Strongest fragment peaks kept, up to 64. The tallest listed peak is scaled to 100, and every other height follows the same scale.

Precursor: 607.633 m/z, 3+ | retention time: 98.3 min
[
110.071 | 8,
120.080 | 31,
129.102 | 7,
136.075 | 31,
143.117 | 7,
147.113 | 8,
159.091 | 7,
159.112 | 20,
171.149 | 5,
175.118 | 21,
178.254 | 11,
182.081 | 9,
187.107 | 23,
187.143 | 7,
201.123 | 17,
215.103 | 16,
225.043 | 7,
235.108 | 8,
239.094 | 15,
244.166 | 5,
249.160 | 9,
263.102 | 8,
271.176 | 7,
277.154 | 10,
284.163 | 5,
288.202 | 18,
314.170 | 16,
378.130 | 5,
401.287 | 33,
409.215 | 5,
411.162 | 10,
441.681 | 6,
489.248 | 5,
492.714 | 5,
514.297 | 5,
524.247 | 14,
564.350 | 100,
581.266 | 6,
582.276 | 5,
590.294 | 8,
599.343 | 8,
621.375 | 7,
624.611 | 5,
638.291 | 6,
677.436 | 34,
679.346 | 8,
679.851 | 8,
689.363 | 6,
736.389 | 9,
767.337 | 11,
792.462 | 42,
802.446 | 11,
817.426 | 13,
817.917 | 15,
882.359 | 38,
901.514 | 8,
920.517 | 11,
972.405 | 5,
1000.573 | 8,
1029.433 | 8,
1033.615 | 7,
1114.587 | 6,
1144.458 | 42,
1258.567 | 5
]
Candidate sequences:
1. GDTHLGGEDFDIYLLR (prob. 0.99)
PTMs: none
Formula: C81H121N21O27
Monoisotopic mass: 1819.8741 Da
Matched intensity: 59%
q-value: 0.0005
Measured neutral mass: 1819.877 Da
Cleavage: one end was not made by the enzyme
Order taken from the database: G1-H4
Explained peaks: H immonium at 110.071, F immonium at 120.080, Y immonium at 136.075, y1 at 175.118, internal DF-CO at 235.108, internal IY-CO at 249.160, internal DF at 263.102, y2-NH3 at 271.176, internal IY at 277.154, y2 at 288.202, internal DFD at 378.130, y3 at 401.287, b4 at 411.162, b9^2 at 441.681, b5 at 524.247, y4 at 564.350, b6 at 581.266, b7 at 638.291, y5 at 677.436, b8 at 767.337, y6 at 792.462, b9 at 882.359, b10 at 1029.433, b11 at 1144.458

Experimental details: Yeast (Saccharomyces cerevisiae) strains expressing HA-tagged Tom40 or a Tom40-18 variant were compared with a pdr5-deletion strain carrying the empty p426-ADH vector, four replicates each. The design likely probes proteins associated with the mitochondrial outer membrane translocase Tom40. Conditions of this sample: organism: Saccharomyces cerevisiae. The peptides come from proteins digested with trypsin. The method of fragmentation was HCD.